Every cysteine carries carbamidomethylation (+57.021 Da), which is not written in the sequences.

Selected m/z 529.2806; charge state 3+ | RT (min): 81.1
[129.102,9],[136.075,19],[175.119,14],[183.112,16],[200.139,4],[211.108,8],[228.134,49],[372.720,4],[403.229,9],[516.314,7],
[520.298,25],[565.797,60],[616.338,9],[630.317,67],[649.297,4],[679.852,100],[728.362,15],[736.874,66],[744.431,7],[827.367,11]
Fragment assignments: y_1 175.119, y_3 403.229, y_4 516.314, y_10(2+) 565.797, y_11(2+) 630.317, y_12(2+) 679.852, y_13(2+) 736.874, b_2 228.134, y_13-NH3(2+) 728.362, b_2-NH3 211.108, a_2 200.139
ID: LNVESRGDQALVER
Assignment confidence: 99%
Alternatives: none
Formula: C65H112N22O24 | Monoisotopic mass: 1584.8220 Da | Matched intensity: 79% | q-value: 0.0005 | Observed mass: 1584.820 Da

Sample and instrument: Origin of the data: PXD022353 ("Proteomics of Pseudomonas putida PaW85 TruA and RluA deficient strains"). organism=Pseudomonas putida KT2440. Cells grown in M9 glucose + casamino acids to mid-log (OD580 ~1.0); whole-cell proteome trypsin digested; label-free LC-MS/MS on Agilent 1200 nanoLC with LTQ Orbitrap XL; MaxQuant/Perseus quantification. Sample conditions: strain: PaW85 (KT2440 isogenic); material: whole cells; genotype: wild type; medium: M9 glucose + casamino acids; time: mid-log phase. The peptides come from proteins digested with trypsin. Instrument for these spectra: LTQ Orbitrap XL.